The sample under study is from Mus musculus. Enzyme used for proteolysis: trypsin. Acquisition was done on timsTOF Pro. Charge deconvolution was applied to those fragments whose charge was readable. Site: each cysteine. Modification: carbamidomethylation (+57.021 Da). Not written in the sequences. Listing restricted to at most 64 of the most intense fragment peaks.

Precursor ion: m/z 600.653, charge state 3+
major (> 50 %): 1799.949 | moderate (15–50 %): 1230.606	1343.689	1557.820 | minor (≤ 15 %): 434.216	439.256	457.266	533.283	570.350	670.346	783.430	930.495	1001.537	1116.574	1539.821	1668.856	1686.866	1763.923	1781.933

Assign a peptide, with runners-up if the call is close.
LEK[hydroxyisobutyryl]INDAFLHVMQR (0.90)

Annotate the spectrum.
434.216 y3 | 533.283 y4 | 670.346 y5 | 783.430 y6 | 930.495 y7 | 1001.537 y8 | 1230.606 y10 | 1343.689 y11 | 1557.820 y12 | 1686.866 y13 | 457.266 b3 | 570.350 b4 | 1539.821 y12-18 | 1668.856 y13-18 | 439.256 b3-18 | 1799.949 precursor

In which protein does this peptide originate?
Quinone oxidoreductase-like protein 2 (Cryzl2, Q3UNZ8), residues 326 to 339.

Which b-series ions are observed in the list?
b3 and b4.

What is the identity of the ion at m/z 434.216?
The signal at m/z 434.216 is annotated y3: the last 3 residues (MQR), charge 1+.